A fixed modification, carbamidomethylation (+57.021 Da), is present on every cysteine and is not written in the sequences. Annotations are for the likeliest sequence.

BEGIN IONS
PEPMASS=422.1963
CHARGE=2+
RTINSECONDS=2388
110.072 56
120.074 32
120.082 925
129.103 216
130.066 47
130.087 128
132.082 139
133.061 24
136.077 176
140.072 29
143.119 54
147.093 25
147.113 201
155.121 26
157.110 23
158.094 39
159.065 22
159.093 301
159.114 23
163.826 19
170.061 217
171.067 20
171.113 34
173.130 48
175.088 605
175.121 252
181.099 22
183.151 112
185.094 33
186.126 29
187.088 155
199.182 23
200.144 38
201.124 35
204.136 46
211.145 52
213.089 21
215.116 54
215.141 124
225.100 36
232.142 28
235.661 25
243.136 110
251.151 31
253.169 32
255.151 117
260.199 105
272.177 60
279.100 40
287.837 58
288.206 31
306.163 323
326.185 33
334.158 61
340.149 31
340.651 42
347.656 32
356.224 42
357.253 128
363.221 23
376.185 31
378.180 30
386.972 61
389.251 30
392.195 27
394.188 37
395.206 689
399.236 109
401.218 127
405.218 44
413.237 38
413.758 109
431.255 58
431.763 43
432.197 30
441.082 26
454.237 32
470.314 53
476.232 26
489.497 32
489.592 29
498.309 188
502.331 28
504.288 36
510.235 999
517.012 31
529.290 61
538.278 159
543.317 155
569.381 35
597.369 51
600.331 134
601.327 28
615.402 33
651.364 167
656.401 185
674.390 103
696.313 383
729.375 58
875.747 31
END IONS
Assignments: 120.082 is imm(F), 136.077 is imm(Y), 157.110 is y1-H2O, 158.094 is y1-NH3, 159.093 is imm(W), 175.121 is y1, 215.116 is y2-NH3, 232.142 is y2, 279.100 is int DY, 306.163 is a2, 334.158 is b2, 340.149 is y5-NH3++, 378.180 is y3-NH3, 395.206 is y3, 510.235 is y4, 696.313 is y5
Best candidate: FWDYGR (0.98)
Modifications: none
Monoisotopic mass: 842.3711 Da
Precursor error: +8.2 ppm
From protein: Mechanosensitive cation channel TMEM63A (TMEM63A, O94886)
Location: 75-80
Protein's organism: Homo sapiens
Precursor neutral mass: 842.378 Da
Order not shown by the fragments: none

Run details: Source organism: Homo sapiens. Protease for the digest: trypsin. Which fragmentation method? HCD.